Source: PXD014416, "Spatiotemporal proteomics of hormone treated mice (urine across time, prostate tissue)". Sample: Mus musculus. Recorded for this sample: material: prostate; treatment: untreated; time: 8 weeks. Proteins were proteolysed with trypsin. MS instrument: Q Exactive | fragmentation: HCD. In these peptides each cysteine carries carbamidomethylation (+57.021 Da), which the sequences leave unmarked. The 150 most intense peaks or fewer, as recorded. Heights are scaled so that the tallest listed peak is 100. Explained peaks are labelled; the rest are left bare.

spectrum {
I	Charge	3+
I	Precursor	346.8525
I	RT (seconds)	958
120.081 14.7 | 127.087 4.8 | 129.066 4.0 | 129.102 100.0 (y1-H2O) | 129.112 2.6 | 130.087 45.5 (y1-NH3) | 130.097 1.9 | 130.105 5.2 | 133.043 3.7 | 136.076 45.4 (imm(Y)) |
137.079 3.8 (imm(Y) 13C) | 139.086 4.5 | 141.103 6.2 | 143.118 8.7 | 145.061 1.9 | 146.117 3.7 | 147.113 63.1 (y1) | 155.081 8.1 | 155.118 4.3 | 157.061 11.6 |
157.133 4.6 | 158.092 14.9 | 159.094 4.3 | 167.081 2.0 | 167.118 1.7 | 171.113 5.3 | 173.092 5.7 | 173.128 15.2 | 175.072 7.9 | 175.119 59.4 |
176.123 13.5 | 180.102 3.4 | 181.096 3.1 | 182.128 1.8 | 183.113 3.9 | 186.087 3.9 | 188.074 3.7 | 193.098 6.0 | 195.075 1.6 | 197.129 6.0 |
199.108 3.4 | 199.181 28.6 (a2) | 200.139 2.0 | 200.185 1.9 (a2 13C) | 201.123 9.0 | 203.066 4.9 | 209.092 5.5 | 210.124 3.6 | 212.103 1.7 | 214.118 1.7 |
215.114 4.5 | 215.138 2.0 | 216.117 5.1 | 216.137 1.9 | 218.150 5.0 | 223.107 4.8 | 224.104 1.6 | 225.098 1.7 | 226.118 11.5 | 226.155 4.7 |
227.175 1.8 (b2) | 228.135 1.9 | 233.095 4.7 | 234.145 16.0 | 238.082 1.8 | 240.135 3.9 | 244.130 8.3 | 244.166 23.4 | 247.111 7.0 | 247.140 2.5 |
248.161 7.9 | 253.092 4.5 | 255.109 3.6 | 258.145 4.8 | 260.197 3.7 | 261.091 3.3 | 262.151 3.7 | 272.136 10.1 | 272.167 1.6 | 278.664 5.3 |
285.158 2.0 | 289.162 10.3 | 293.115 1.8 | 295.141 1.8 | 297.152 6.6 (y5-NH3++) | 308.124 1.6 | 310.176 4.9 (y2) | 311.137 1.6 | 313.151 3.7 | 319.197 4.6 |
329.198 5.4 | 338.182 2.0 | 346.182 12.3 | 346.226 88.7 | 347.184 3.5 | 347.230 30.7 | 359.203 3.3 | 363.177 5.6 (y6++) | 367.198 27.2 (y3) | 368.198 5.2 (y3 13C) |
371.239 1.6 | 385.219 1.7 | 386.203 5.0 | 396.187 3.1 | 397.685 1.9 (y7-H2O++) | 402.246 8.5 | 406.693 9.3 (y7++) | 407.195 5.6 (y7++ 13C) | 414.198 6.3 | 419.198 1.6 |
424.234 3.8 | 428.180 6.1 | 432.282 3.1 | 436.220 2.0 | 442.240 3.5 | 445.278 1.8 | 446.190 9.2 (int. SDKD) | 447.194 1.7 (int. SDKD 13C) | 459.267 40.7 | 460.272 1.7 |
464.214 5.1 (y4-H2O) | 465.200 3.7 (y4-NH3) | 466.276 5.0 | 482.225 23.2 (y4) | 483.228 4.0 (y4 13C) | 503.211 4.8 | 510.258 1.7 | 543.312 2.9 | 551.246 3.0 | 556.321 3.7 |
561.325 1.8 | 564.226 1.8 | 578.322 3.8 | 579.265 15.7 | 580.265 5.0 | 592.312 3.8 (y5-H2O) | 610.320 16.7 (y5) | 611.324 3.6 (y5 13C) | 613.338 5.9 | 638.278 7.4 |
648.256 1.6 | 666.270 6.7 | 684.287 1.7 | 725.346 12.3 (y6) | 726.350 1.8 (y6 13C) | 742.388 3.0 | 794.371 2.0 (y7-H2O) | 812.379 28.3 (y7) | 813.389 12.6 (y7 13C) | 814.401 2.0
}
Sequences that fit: {"IISDKDGYK": 0.99}
PTMs: none
Chemical formula: C46H75N11O16
Error: -3.5 ppm
Explained intensity: 38%
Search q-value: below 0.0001
Protein match: Dipeptidyl peptidase 4 (Dpp4, P28843)
Location: 368-376
Species: Mus musculus